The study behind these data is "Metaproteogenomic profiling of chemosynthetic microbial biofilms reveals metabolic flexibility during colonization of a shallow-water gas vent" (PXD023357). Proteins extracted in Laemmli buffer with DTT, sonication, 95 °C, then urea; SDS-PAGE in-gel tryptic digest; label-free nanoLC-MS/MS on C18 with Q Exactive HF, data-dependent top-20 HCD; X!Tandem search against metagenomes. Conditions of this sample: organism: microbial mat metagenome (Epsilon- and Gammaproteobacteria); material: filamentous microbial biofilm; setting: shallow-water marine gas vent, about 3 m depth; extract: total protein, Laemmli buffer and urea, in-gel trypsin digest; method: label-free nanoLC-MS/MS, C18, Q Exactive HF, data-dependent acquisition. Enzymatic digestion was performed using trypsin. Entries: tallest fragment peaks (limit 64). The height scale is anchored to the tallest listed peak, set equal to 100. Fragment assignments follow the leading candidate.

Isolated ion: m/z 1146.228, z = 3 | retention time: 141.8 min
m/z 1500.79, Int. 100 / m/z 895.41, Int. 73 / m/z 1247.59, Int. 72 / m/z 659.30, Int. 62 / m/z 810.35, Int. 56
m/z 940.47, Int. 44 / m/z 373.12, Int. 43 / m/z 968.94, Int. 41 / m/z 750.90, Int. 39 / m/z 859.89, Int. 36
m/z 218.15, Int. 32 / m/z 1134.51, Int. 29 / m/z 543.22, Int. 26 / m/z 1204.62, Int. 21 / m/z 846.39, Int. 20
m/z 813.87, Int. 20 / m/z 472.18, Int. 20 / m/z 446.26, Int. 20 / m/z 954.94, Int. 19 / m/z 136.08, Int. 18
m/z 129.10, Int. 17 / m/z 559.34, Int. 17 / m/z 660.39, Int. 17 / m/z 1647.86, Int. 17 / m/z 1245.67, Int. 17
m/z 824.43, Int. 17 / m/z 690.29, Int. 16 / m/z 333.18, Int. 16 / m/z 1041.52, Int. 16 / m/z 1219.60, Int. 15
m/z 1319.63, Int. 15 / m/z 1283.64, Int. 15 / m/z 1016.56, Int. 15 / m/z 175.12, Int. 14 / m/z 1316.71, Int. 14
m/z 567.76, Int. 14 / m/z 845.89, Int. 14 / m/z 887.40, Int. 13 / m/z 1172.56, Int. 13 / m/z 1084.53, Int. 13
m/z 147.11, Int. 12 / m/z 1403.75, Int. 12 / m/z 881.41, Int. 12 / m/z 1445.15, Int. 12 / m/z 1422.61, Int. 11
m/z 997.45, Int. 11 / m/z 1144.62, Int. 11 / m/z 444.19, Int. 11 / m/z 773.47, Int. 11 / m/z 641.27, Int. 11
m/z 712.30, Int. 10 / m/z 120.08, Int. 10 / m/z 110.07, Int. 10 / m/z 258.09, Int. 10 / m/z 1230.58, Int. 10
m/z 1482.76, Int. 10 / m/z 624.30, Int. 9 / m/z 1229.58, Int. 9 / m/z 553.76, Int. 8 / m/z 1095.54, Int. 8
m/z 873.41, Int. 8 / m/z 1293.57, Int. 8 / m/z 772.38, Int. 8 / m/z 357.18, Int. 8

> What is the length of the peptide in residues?
Residues: 31.

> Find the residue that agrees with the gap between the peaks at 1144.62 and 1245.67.
The peaks are 101.05 apart, matching threonine (T) with residue mass 101.05.

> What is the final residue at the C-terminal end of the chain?
Lysine (K).

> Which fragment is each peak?
immonium H	110.07
immonium F	120.08
y1-H2O	129.10
immonium Y	136.08
y1	147.11
y2	218.15
int(PC(cam))	258.09
y3	333.18
int(NEL)	357.18
int(PC(cam)D)	373.12
y4	446.26
int(PC(cam)DV)	472.18
int(PC(cam)DVA)	543.22
y5	559.34
b10²⁺	567.76
b11²⁺	624.30
b6	641.27
y6	660.39
int(PC(cam)DVAF)	690.29
b7	712.30
y14²⁺	750.90
y7	773.47
b14²⁺	810.35
y15²⁺	824.43
b15²⁺	859.89
b16²⁺	895.41
b17²⁺	968.94
b9	997.45
y9	1016.56
y20²⁺	1095.54
b10	1134.51
y10	1144.62
a11	1219.60
b11-H2O	1229.58
b11-H2O iso1	1230.58
y11	1245.67
b11	1247.59
y12	1316.71
y13	1403.75
y14	1500.79
y15	1647.86

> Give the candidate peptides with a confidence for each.
YPEGGHAVWHLPC(cam)DVAFPSATQNELTLIDAK (99%)

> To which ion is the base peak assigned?
The signal at m/z 1500.79 is annotated y14: the last 14 residues (PSATQNELTLIDAK), charge 1+.

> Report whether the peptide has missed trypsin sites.
There are none.

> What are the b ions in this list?
b6, b7, b9, b10, b11, b14, b15, b16 and b17.

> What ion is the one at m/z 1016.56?
It is y9 at m/z 1016.56: the last 9 residues (NELTLIDAK), charge 1+.